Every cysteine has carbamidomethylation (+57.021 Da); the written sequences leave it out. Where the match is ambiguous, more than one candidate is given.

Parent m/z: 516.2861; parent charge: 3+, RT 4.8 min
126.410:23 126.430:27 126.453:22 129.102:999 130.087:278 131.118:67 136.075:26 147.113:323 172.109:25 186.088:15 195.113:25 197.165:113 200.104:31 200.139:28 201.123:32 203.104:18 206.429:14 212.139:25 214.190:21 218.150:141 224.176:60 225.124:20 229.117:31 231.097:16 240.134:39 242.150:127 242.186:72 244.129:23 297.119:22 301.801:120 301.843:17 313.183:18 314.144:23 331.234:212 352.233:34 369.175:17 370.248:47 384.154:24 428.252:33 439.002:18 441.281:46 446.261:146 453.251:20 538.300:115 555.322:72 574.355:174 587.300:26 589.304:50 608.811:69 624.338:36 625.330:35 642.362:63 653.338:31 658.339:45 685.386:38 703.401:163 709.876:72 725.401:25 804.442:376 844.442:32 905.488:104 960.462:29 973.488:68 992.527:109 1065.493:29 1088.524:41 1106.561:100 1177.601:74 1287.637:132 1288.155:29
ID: KLQANSTTEKDLAK (0.99)
Mods: none
Chemical formula: C65H115N19O24
Matched intensity: 85%
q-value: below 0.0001
Protein: AAA+ ATPase domain-containing protein (SMACR_00962, A0A8S8ZTB7)
Peak identities: {"y(1)-H2O": 129.102, "y(1)-NH3": 130.087, "y(1)": 147.113, "QA-CO internal": 172.109, "AN internal": 186.088, "QA internal": 200.104, "y(2)-H2O": 200.139, "y(2)-NH3": 201.123, "TT internal": 203.104, "b(4)-H2O++": 212.139, "a(2)": 214.190, "y(2)": 218.150, "b(2)-H2O": 224.176, "DL internal": 229.117, "TE internal": 231.097, "LQ internal": 242.150, "b(2)": 242.186, "KD internal": 244.129, "QAN internal": 314.144, "y(3)": 331.234, "b(3)-H2O": 352.233, "b(3)": 370.248, "y(4)-H2O": 428.252, "b(4)": 441.281, "y(4)": 446.261, "y(8)++": 453.251, "b(5)-NH3": 538.300, "b(5)": 555.322, "y(5)": 574.355, "y(11)++": 589.304, "b(11)++": 608.811, "b(6)-H2O": 624.338, "b(6)-NH3": 625.330, "b(6)": 642.362, "y(12)++": 653.338, "y(6)-H2O": 685.386, "y(6)": 703.401, "y(13)++": 709.876, "b(7)-H2O": 725.401, "y(7)": 804.442, "b(8)": 844.442, "y(8)": 905.488, "b(9)": 973.488, "y(9)": 992.527, "y(10)": 1106.561, "y(11)": 1177.601, "y(12)-H2O": 1287.637}

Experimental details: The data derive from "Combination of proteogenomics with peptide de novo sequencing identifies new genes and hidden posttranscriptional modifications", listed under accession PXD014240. Sample source (organism): Sordaria macrospora. Experimental condition: strain: R19027 (wild type); genotype: wild type; genome: PRJNA391581; material: mycelium; time: 7 days; medium: BMM liquid medium; method: trypsin digestion, pH 8. Cleaved with trypsin.